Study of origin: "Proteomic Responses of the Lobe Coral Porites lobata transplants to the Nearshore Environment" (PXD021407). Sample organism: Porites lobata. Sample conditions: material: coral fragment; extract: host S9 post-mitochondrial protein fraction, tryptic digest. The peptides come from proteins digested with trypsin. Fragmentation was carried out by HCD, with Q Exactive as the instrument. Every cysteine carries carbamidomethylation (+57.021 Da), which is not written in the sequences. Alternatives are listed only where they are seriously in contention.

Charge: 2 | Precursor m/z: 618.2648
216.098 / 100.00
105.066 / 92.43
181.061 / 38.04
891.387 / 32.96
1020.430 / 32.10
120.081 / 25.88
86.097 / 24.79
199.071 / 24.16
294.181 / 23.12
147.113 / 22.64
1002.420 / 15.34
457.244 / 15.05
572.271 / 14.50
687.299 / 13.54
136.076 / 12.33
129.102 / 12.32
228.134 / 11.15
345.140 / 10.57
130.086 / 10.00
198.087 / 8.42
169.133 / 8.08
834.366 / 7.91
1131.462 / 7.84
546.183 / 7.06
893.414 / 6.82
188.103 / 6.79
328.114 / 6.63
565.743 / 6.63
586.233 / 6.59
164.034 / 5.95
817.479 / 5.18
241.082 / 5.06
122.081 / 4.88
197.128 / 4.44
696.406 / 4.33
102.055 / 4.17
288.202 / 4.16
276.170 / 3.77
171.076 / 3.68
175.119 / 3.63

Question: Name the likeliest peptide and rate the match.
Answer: SQEGFDDYFK
How sure: near certain, 99%

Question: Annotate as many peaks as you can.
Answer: {"Imm-E": 102.055, "Imm-F": 120.081, "y1-H2O+": 129.102, "y1-NH3+": 130.086, "Imm-Y": 136.076, "y1+": 147.113, "a2+": 188.103, "b2-H2O+": 198.087, "b2-NH3+": 199.071, "b2+": 216.098, "y2-H2O+": 276.170, "y2+": 294.181, "b3-NH3+": 328.114, "b3+": 345.140, "y3+": 457.244, "y9-H2O++": 565.743, "y4+": 572.271, "y5+": 687.299, "y6+": 834.366, "y7+": 891.387, "y8-H2O+": 1002.420, "y8+": 1020.430, "y9-NH3+": 1131.462}

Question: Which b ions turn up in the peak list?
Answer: b2 and b3.

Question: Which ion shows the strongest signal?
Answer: Assignment for m/z 216.098: b2+, i.e. the first 2 residues (SQ), charge 1+.